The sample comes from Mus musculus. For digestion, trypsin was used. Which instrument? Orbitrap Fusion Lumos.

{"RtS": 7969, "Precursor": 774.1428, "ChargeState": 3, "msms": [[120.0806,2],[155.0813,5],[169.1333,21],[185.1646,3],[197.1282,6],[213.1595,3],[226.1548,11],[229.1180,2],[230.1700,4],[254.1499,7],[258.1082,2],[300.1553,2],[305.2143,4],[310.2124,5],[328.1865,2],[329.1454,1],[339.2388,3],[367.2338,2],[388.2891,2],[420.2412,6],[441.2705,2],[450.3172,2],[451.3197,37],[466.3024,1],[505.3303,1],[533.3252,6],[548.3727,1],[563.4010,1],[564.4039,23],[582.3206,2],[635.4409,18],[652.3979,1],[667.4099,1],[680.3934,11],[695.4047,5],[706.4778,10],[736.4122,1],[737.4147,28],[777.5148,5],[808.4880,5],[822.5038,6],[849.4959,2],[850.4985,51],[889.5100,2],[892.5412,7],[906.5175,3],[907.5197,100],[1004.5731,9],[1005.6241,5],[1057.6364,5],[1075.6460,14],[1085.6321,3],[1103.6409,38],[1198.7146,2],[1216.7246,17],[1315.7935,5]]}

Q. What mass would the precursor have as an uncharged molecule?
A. Computed: 2319.407 Da. Method: (m/z − 1.00728) × 3.

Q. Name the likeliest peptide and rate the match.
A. (+304.21)-DIFGLGPVLVLDAAALK(+304.21) [0.99]

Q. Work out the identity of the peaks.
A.
451.3197	y1 +K(+304.21)
564.4039	y2 +L
635.4409	y3 +A
706.4778	y4 +A
777.5148	y5 +A
892.5412	y6 +D
1005.6241	y7 +L
420.2412	b1 +(+304.21)-D
533.3252	b2 +I
680.3934	b3 +F
737.4147	b4 +G
850.4985	b5 +L
907.5197	b6 +G
1004.5731	b7 +P
1103.6409	b8 +V
1216.7246	b9 +L
1315.7935	b10 +V
889.5100	b6-H2O
1085.6321	b8-H2O
1198.7146	b9-H2O
505.3303	a2
652.3979	a3
822.5038	a5
1075.6460	a8
155.0813	internal-GP
169.1333	internal-PV-CO
185.1646	internal-VL-CO
197.1282	internal-PV
213.1595	internal-VL
229.1180	internal-LD
254.1499	internal-GPV
258.1082	internal-DAA
300.1553	internal-LDA
310.2124	internal-PVL
328.1865	internal-VLD
329.1454	internal-DAAA
367.2338	internal-LGPV
441.2705	internal-LVLD
120.0806	immonium F
305.2143	intact tag

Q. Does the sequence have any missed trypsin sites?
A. No missed cleavages.